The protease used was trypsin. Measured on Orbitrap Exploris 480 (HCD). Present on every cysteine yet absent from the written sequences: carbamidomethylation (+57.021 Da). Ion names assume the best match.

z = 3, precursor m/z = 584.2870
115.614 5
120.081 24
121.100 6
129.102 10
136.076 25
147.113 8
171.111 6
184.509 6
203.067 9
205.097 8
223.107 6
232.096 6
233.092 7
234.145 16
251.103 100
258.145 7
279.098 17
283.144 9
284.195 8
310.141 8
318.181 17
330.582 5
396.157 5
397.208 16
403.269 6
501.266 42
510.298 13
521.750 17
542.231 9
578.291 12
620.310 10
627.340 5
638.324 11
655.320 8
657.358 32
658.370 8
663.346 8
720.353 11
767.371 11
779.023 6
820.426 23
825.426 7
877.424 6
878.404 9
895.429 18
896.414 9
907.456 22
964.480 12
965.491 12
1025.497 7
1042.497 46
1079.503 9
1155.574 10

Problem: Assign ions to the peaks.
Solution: immonium F (120.081) | y1-H2O (129.102) | immonium Y (136.076) | y1 (147.113) | internal GL (171.111) | internal FG (205.097) | a2 (251.103) | y2-NH3 (258.145) | b2 (279.098) | internal GLI (284.195) | internal FGL (318.181) | y4 (501.266) | y8 2+ (521.750) | internal FQEH (542.231) | y9 2+ (578.291) | y5-H2O (620.310) | y5 (638.324) | y11 2+ (663.346) | y6 (767.371) | y7-H2O (877.424) | y7-NH3 (878.404) | y7 (895.429) | y8 (1042.497) | y9 (1155.574)

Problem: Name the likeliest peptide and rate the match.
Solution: DYFGLIFQEHPEQK
Chance of being right: 0.99

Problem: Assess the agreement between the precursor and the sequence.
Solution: The calculated m/z equals 584.2860; accordingly, the error equals +1.7 ppm.

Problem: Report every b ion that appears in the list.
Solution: b2.